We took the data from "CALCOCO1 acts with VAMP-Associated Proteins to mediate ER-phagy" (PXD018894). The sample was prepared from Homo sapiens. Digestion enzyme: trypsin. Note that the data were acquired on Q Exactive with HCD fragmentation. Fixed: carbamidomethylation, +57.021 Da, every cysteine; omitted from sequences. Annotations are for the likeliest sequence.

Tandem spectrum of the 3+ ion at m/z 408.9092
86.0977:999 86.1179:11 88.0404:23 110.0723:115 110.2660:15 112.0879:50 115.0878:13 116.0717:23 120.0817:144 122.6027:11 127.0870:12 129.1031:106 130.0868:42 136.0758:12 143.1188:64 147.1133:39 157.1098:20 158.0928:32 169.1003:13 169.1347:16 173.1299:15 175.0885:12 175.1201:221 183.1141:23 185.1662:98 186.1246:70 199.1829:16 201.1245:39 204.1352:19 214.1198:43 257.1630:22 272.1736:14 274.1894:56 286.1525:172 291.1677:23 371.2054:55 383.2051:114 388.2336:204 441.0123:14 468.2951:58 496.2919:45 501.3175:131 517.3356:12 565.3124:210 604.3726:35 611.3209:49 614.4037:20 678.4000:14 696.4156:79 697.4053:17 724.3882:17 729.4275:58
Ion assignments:
175.12 → y1 +R
274.19 → y2 +V
388.23 → y3 +N
501.32 → y4 +I
614.40 → y5 +L
729.43 → y6 +S(fo)
286.15 → b2 +RE
383.21 → b3 +P
496.29 → b4 +L
611.32 → b5 +S(fo)
157.11 → y1-18
158.09 → y1-17
257.16 → y2-17
371.21 → y3-17
468.30 → a4
186.12 → internal NV-28
214.12 → internal NV
86.10 → imm. L/I
112.09 → imm. R-17
Peptide: REPLS(fo)LINVR - 0.90
Modified residues: formylation on S5; Calculated monoisotopic mass: 1223.6986 Da; Mass error: +5.8 ppm; Share of listed intensity explained: 65%; Protein's organism: Homo sapiens; Precursor neutral mass: 1223.706 Da